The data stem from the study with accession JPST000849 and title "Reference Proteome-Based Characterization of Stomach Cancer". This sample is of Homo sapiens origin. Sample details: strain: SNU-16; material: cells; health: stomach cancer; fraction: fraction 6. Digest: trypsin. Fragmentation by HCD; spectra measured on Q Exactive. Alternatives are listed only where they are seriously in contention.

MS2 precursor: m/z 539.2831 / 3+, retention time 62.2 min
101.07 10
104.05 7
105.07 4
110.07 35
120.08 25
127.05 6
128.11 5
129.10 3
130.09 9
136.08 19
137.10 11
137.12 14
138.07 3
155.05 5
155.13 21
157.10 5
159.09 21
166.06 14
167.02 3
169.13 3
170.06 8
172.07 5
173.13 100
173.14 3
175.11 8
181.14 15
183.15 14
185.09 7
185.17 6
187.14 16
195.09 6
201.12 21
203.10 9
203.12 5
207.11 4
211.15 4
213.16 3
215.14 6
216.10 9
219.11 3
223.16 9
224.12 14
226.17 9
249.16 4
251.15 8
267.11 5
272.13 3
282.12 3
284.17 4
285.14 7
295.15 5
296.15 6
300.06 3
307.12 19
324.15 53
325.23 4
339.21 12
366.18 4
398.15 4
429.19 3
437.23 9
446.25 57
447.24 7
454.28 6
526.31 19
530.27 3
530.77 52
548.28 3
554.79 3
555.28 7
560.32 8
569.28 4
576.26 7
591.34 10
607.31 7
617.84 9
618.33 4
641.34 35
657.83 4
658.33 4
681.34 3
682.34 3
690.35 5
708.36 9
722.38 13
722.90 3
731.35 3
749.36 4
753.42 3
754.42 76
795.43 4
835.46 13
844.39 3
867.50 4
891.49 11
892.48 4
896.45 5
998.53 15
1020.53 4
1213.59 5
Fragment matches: 155.13 (y1), 226.17 (y2), 325.23 (y3), 454.28 (y4), 591.34 (y5), 722.38 (y6), 835.46 (y7), 998.53 (y8), 607.31 (y10(2+)), 657.83 (y11(2+)), 708.36 (y12(2+)), 201.12 (b2), 137.12 (y1-18), 554.79 (y9-18(2+)), 555.28 (y9-17(2+)), 173.13 (a2), 366.18 (internal HEV), 398.15 (internal MHE), 101.07 (imm. Q), 104.05 (imm. M), 110.07 (imm. H), 136.08 (imm. Y), 658.33 (y11(2+) iso1)
Peptide candidates: {"SLTTSQYLMHEVAK[Label:13C(6)15N(2)]": "confident, 99%"}
Mass error: +6.7 ppm
Explained intensity: 31%
Cleavages seen: 11 of 13
Neutral mass: 1614.827 Da
Stretches of unproven order: S1-L2, S5-Q6